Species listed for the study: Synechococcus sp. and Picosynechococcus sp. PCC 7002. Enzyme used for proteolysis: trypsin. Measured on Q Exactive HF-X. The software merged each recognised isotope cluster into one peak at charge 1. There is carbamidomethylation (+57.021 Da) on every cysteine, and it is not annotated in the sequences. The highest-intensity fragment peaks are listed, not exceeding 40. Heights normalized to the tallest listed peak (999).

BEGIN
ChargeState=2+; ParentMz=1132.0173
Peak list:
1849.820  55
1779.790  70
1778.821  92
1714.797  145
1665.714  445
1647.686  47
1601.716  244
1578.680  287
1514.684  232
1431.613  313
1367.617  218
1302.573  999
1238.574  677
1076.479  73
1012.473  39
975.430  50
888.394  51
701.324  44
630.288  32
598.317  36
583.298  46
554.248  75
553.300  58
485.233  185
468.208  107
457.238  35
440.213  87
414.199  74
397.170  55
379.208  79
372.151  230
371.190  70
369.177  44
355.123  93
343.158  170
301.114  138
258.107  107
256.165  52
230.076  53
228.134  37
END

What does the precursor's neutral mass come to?
From (m/z − 1.00728) × 2 we get 2262.020 Da.

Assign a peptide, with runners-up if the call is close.
LNDAALSFEPETSSAM(+15.99)GFGFR - firm

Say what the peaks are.
mz,ion
1302.573,y12
1238.574,y12-64
1665.714,y15
1431.613,y13
1578.680,y14
1601.716,y15-64
1514.684,y14-64
372.151,internal NDAA
1367.617,y13-64
485.233,b5
343.158,b3
1714.797,y16-64
301.114,internal NDA
258.107,internal DAA
468.208,b5-17
379.208,y3
414.199,b4
1076.479,y10
371.190,internal DAAL
397.170,b4-17
1849.820,y17
230.076,internal ND
256.165,internal AAL
888.394,y8
975.430,y9
1647.686,y15-18
583.298,y5
228.134,b2
598.317,b6
457.238,a5

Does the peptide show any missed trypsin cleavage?
It has none.

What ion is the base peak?
The m/z 1302.573 peak is y12, meaning the last 12 residues (PETSSAMGFGFR), charge 1+.

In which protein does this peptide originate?
Elongation factor 4 (lepA, B1XK44, Picosynechococcus sp.), residues 324 to 344.